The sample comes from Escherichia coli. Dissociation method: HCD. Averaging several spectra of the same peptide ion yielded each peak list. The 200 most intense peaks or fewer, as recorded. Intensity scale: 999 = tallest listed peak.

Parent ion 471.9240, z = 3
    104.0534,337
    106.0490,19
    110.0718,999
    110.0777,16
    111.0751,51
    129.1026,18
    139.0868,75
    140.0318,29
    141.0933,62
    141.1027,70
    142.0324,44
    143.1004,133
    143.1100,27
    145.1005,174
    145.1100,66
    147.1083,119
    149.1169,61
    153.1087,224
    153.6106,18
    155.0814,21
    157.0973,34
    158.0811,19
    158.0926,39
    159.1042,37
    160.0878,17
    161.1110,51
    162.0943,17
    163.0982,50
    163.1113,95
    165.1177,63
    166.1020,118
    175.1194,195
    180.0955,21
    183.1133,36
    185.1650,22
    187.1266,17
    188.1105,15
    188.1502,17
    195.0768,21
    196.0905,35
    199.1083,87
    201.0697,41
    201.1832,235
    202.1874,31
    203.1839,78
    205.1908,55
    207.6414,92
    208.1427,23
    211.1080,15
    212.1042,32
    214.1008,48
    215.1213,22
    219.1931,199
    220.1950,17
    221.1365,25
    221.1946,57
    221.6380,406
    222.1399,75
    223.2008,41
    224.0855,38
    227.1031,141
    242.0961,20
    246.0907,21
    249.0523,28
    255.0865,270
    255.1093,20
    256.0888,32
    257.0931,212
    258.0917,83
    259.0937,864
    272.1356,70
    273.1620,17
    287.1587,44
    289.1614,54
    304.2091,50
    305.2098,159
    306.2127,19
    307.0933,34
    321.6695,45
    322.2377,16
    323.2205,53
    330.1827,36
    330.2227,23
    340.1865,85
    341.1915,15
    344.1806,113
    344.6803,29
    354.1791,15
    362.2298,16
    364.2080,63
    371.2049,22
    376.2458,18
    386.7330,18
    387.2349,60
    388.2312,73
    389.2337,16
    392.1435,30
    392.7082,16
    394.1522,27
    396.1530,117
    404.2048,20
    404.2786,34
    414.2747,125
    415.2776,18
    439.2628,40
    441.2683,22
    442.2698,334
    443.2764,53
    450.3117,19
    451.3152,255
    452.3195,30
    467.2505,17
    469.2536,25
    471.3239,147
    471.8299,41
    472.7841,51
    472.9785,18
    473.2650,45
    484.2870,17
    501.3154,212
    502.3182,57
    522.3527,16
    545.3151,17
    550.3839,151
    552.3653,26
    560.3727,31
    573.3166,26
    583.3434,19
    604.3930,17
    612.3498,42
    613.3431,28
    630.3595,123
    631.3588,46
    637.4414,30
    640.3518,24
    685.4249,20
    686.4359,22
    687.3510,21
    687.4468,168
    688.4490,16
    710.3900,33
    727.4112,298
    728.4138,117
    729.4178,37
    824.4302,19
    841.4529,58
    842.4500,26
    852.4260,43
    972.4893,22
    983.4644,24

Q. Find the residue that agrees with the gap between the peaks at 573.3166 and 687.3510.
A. The gap is 114.0344, which matches asparagine (N), residue mass 114.0429.

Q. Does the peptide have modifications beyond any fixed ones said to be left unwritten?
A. Reportable modification: yes; an iTRAQ 8-plex tag on the N-terminus.

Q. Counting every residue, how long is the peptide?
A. 9 residues long.

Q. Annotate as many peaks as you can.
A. 110.07 = Imm-H; 221.64 = b1++; 104.05 = Imm-M; 442.27 = b1; 727.41 = y6; 501.32 = y4; 175.12 = y1; 305.21 = cleaved tag; 414.27 = a1; 630.36 = y5; 728.41 = y6 iso1; 344.18 = b3++; 340.19 = internal-PEL; 222.14 = b1++ iso1; 388.23 = y3; 272.14 = y2-NH3; 364.21 = y6++; 841.45 = y7; 502.32 = y4 iso1; 289.16 = y2; 443.28 = b1 iso1; 111.08 = Imm-H iso1; 631.36 = y5 iso1; 287.16 = b2++; 612.35 = y5-H2O; 158.09 = y1-NH3; 729.42 = y6 iso2; 710.39 = y6-NH3; 344.68 = b3++ iso1; 613.34 = y5-NH3; 573.32 = b2; 842.45 = y7 iso1; 371.20 = y3-NH3; 972.49 = y8; 687.35 = b3; 824.43 = y7-NH3; 306.21 = cleaved tag iso1; 415.28 = a1 iso1; 484.29 = y4-NH3; 545.32 = a2; 392.71 = b4++; 389.23 = y3 iso1; 341.19 = internal-PEL iso1

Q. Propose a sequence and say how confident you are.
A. (itraq8)-HMNPELVNR, almost certain

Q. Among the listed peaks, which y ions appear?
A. y1, y2, y3, y4, y5, y6, y7 and y8.

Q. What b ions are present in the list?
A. b1, b2, b3 and b4.

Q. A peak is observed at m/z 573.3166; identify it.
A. It is b2 at m/z 573.3166: the first 2 residues (HM), charge 1+.